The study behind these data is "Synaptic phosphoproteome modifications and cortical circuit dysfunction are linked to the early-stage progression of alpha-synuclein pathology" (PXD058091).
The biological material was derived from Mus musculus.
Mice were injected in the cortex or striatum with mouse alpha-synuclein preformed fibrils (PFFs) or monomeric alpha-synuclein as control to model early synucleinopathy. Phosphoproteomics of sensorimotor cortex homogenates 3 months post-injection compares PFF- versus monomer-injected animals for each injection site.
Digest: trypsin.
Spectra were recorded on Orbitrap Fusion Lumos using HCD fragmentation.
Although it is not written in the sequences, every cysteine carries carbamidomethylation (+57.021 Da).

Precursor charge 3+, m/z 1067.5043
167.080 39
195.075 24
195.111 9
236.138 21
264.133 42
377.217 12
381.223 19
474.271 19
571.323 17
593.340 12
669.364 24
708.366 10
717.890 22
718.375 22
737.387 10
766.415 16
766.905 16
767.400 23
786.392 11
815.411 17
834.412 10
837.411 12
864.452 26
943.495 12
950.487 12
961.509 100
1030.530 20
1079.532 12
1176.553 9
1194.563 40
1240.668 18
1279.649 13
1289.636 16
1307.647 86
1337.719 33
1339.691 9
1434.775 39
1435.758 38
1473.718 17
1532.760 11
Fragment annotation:
y3 +PHK 381.223
y7 767.400
y8 +P 864.452
y9 +P 961.509
y14 1532.760
y15^2+ +P 815.411
b5 593.340
b6 +D 708.366
b7 +E 837.411
b8 +L 950.487
b9 +E 1079.532
b10 +D 1194.563
b11 +L 1307.647
y9-H2O 943.495
y10-H3PO4 1030.530
y12-H3PO4 1240.668
y13-H3PO4 1337.719
y13-H3PO4^2+ 669.364
y14-H3PO4 1434.775
y14-H3PO4^2+ 717.890
y15-H3PO4^2+ 766.415
b10-H2O 1176.553
b11-H2O 1289.636
b13-H3PO4 1473.718
b15-H3PO4^2+ 834.412
a11 1279.649
PP internal 195.111
Suggested sequence: VKEVHDELEDLPS(+79.97)PPPPLS(+79.97)PPPTTSPHK [secure, 99%]
PTMs: phosphorylation on S13 and phosphorylation on S19 | Error: +1.0 ppm | Explained intensity: 70% | Protein: Gephyrin (Gphn, Q8BUV3) | Taxon: Mus musculus